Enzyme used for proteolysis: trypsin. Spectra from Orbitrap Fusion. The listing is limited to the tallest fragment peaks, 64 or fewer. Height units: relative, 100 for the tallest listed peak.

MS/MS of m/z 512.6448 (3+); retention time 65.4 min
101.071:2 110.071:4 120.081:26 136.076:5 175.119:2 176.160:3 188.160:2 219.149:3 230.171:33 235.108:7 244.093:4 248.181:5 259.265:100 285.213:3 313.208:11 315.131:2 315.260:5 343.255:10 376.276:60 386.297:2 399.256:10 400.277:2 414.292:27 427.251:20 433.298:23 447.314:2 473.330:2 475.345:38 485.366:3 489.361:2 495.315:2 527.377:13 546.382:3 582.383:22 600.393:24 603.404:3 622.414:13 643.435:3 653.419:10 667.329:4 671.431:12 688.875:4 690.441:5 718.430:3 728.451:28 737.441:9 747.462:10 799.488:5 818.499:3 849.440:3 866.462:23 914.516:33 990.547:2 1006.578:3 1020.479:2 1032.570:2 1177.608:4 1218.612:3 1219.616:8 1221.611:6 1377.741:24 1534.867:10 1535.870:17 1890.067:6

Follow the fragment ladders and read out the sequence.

Converting the precursor at m/z 512.6448 (3+) to neutral mass gives 1534.913 Da.

y ions in order from the C-terminus, measured from water plus a proton (19.018):
y1 376.276: +357.258 = K(+229.16)
y2 475.345: +99.069 = V
y3 622.414: +147.069 = F
y4 737.441: +115.027 = D
The gap from the last y ion to the whole peptide (MH+) is 798.48, which corresponds to an unread stretch

Take a proton (1.007) as the start and read the b series from the N-terminus:
b1 343.255: +342.248 = L/I with the terminal +229.16
b2 414.292: +71.037 = A
b4 600.393: +186.101 = a gap that may be S + V (this step gives no order)
b5 671.431: +71.038 = A
b6 728.451: +57.020 = G
b7 799.488: +71.037 = A
b8 914.516: +115.028 = D
Beyond the last b ion, up to the whole peptide (MH+, less water): 603.39 = an unread stretch

Sequence with mass gaps: [+229.1629]-LA<gap 186.101>AGADFVK[+229.1629]. L stands for leucine or isoleucine, which have the same mass.

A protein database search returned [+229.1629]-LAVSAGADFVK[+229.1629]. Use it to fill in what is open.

VS accounts for the 186.101 gap (calc. 186.100).
Its calculated mass is 1534.912 Da, and the precursor gives 1534.913.

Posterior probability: 0.99
Ion assignments:
120.081 Imm-F
230.171 intact tag
244.093 int GAD
315.131 int AGAD
315.260 a1
343.255 b1
376.276 y1
386.297 a2
414.292 b2
475.345 y2
485.366 a3
582.383 b4-H2O
600.393 b4
622.414 y3
643.435 a5
653.419 b5-H2O
671.431 b5
728.451 b6
737.441 y4
799.488 b7
914.516 b8